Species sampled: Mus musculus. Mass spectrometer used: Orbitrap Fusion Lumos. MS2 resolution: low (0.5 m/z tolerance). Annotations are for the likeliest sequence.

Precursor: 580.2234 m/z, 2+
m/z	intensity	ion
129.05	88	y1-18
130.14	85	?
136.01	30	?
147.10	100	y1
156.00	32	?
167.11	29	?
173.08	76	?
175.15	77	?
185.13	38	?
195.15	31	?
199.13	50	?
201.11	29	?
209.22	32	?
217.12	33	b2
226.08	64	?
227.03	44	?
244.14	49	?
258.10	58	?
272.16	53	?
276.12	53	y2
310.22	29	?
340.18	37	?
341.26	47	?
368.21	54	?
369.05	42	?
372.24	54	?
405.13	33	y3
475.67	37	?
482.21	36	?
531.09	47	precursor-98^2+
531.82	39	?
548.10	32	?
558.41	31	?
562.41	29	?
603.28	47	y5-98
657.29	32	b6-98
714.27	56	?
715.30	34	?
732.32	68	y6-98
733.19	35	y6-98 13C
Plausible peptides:
- ESLES(ph)EEEK [99%]
Modifications: phosphorylation on S5
Chemical formula: C43H71N10O25P
Error: -0.6 ppm
Explained intensity: 29%
Neutral mass: 1158.432 Da
Residues the ladder does not order: E1-S2, L3-E6